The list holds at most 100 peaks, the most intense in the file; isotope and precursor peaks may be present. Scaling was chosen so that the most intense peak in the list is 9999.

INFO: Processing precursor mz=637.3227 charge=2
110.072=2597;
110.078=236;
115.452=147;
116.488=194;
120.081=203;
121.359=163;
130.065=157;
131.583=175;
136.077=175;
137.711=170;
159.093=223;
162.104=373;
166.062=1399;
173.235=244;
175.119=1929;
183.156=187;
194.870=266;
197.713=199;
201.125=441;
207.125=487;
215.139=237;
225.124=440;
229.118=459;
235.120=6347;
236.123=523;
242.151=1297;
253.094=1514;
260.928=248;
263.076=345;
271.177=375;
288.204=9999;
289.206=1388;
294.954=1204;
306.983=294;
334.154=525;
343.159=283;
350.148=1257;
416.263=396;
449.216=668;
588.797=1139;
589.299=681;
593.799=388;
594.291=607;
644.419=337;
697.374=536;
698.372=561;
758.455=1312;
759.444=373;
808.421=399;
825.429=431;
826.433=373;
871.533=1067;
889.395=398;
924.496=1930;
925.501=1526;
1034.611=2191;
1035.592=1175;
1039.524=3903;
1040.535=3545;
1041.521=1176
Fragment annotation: y1 +R = 175.119, y2 +L = 288.204, y5 +FFD = 697.374, y6 +Q = 825.429, y7 +V = 924.496, y8 +D = 1039.524, y9^2 +H = 588.797, b2 +PH = 235.120, b3 +D = 350.148, b4 +V = 449.216, y2-NH3 = 271.177, a2 = 207.125, DL-CO internal = 201.125, DL internal = 229.118, HD internal = 253.094, imm H = 110.072, imm F = 120.081, b2 M+1 = 236.123, y2 M+1 = 289.206, y9^2 M+1 = 589.299, y6 M+1 = 826.433, y7 M+1 = 925.501, y8 M+1 = 1040.535
Best hit: PHDVQFFDLR
Probability correct: 99%
Other candidates: none
Mods: none
Precursor mass error: +4.5 ppm
Matched intensity: 68%
Bond coverage: 7 of 9
Source protein: Chaperone Ric-8A (RIC8A, Q9NPQ8)
Location: 157-166
Measured neutral mass: 1272.631 Da
Stretches of unproven order: F6-D8

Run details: In terms of species, the sample is from Homo sapiens. Fragmented by HCD.